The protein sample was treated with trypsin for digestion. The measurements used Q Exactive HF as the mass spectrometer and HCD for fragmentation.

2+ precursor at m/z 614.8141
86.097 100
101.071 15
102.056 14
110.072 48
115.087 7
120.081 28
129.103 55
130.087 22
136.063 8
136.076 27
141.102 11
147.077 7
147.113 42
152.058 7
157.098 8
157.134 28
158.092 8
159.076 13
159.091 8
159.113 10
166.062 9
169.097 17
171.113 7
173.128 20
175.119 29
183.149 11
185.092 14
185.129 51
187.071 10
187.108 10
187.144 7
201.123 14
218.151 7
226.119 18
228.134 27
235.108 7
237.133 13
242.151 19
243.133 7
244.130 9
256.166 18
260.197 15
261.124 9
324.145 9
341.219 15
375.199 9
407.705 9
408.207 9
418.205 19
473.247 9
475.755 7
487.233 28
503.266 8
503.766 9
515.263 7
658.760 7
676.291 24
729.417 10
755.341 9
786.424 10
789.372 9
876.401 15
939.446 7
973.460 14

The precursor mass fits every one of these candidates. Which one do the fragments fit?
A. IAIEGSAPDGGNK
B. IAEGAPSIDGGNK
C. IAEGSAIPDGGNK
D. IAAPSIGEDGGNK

IAAPSIGEDGGNK (D). Matches among the b and y ions: 3 for A, 3 for B, 3 for C and 9 for D.

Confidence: 99%
Fragment annotation: imm L/I (86.10) | imm E (102.06) | y1-H2O (129.10) | y1-NH3 (130.09) | y1 (147.11) | a2 (157.13) | b2 (185.13) | y2-NH3 (244.13) | b3 (256.17) | y4 (375.20) | y10^2+ (487.23) | y7 (676.29) | y8 (789.37) | y9 (876.40) | y10 (973.46)